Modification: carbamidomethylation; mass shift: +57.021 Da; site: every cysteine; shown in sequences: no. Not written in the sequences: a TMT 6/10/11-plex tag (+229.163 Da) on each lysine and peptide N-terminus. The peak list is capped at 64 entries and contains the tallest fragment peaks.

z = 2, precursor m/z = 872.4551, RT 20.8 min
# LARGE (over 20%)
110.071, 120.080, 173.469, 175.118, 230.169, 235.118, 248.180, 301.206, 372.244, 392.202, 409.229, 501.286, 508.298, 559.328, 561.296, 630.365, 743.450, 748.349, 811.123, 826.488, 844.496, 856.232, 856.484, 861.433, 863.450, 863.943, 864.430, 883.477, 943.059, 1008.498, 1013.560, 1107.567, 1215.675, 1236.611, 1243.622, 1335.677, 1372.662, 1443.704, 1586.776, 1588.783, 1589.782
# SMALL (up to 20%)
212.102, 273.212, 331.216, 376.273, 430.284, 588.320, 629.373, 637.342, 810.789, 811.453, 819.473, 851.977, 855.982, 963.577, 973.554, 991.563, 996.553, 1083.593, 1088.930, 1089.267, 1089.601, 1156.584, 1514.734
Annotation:
mz,ion
110.071,immonium H
120.080,immonium F
175.118,y1
230.169,whole tag
235.118,internal PH
273.212,a1
301.206,b1
372.244,b2
392.202,y3-17
409.229,y3
501.286,b3
508.298,y4
588.320,b4
637.342,y5
748.349,b5
861.433,b6
863.450,parent-18^2
863.943,parent-17^2
883.477,y7
996.553,y8
1008.498,b7
1107.567,b8
1156.584,y9
1236.611,b9
1243.622,y10
1335.677,b10
1372.662,y11
1443.704,y12
Rank 1: AAESCLFVEVPHR
Match confidence: 0.99
Modifications: only the fixed ones
Molecular formula: C74[13C]4H123N20[15N]O22S
Calculated monoisotopic mass: 1742.8977 Da
Backbone bonds with an ion: 11 of 12
Protein match: Eukaryotic translation initiation factor 3 subunit F (CTHT_0051990, G0SDJ3)
Residues: 176-188
Organism: Chaetomium thermophilum
Observed mass: 1742.896 Da
Residues the ladder does not order: P11-H12

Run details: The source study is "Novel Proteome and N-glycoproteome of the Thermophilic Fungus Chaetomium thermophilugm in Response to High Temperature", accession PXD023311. Sampled organism(s): Thermochaetoides thermophila. Enzymatic digestion was performed using trypsin. MS instrument: Q Exactive Plus | fragmentation: HCD.